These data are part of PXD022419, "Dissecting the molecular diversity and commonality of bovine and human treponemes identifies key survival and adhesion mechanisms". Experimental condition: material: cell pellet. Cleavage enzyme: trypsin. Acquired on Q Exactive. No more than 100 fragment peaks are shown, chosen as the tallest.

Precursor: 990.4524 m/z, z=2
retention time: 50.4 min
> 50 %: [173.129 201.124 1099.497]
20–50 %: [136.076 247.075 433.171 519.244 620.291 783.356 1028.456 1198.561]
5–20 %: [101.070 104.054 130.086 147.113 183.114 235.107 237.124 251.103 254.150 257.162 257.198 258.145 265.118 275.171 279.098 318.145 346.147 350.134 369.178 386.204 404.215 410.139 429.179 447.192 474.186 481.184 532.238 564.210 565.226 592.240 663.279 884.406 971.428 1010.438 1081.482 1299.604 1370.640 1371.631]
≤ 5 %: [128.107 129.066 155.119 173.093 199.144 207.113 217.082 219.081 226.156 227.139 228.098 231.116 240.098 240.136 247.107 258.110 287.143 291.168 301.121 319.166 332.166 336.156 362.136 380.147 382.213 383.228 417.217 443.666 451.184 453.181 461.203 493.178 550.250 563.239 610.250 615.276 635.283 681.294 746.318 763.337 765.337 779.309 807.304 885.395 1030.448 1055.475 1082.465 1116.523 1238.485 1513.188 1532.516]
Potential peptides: {"TVMDYATVAGSTYTDEQK": "99%"}
Modified residues: none
Chemical formula: C84H130N20O33S
Monoisotopic mass: 1978.8830 Da
Mass error: +3.7 ppm
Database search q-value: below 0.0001
Protein: Flagellar filament outer layer protein (HMPREF9195_02104, A0AA87TE87)
Position in protein: 50-67
Neutral mass: 1978.890 Da
Order taken from the database: T1-V2
Peak identities:
- 101.070: immonium Q
- 104.054: immonium M
- 129.066: AG internal
- 130.086: y1-17
- 136.076: immonium Y
- 147.113: y1
- 173.093: AT internal
- 173.129: a2
- 183.114: b2-18
- 201.124: b2
- 207.113: YA-28 internal
- 217.082: TD internal
- 219.081: MD-28 internal
- 231.116: VM internal
- 235.107: YA internal
- 237.124: TY-28 internal
- 240.098: EQ-18 internal
- 247.075: MD internal
- 247.107: TY-18 internal
- 251.103: DY-28 internal
- 257.162: y2-18
- 258.110: EQ internal
- 258.145: y2-17
- 265.118: TY internal
- 275.171: y2
- 279.098: DY internal
- 318.145: YAT-18 internal
- 332.166: b3
- 336.156: YAT internal
- 346.147: VMD internal
- 350.134: DYA internal
- 362.136: YTD-18 internal
- 380.147: YTD internal
- 386.204: y3-18
- 404.215: y3
- 410.139: MDY internal
- 429.179: b4-18
- 447.192: b4
- 451.184: DYAT internal
- 474.186: TDEQ internal
- 519.244: y4
- 550.250: y10^2
- 592.240: b5-18
- 610.250: b5
- 620.291: y5
- 663.279: b6-18
- 681.294: b6
- 765.337: y6-18
- 783.356: y6
- 884.406: y7
- 971.428: y8
- 1010.438: y9-18
- 1028.456: y9
- 1081.482: y10-18
- 1082.465: y10-17
- 1099.497: y10
- 1198.561: y11
- 1299.604: y12
- 1370.640: y13